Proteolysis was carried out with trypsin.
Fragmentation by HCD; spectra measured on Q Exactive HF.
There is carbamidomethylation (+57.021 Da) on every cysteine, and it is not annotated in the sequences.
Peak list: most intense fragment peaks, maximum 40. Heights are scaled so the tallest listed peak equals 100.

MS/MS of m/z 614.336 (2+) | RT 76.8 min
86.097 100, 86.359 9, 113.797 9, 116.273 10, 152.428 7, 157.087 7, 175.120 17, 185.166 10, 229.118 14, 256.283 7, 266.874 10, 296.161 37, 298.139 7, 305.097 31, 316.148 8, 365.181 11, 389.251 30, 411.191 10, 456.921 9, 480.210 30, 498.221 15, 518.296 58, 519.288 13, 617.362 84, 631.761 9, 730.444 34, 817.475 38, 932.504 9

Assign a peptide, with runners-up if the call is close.
[Gln->pyro-Glu]-QALDSLVETLR
Chance of being right: 0.99

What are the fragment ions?
175.120 is y1 | 389.251 is y3 | 518.296 is y4 | 617.362 is y5 | 730.444 is y6 | 817.475 is y7 | 932.504 is y8 | 296.161 is b3 | 411.191 is b4 | 498.221 is b5 | 480.210 is b5-18 | 229.118 is internal-LD | 298.139 is internal-LDS-18 | 316.148 is internal-LDS | 86.097 is L/I immonium